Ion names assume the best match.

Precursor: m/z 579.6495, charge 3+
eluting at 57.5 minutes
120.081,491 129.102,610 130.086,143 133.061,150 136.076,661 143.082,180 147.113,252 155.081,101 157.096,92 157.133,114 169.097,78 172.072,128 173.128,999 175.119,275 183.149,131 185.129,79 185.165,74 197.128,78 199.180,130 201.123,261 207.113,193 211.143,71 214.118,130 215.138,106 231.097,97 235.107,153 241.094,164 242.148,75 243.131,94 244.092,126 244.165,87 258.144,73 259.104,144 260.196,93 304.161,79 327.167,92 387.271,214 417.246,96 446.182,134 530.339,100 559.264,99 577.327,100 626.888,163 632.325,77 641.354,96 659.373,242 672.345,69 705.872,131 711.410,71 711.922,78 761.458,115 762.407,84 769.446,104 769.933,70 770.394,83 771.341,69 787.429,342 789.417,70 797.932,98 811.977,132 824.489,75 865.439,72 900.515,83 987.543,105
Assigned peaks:
129.102 → y_1-H2O
130.086 → y_1-NH3
136.076 → immonium Y
147.113 → y_1
244.092 → b_2
244.165 → y_2
577.327 → y_10 2+
Best match: DQQLVYSAGVYRLPK
Reliability: 90%
Other contenders: none
PTMs: none
Mass error: +0.5 ppm
Explained intensity: 20%
Backbone bonds with an ion: 4 of 14
Protein match: Anaphase-promoting complex subunit 2 (ANAPC2, Q9UJX6)
Location: 805-819
Stretches of unproven order: D1-Q2, Q3-V5, Y6-L13

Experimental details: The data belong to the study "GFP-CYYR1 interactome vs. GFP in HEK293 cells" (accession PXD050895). Organism of origin: Homo sapiens. The peptides result from digestion with trypsin. Acquisition details: instrument Q Exactive HF-X, fragmentation HCD.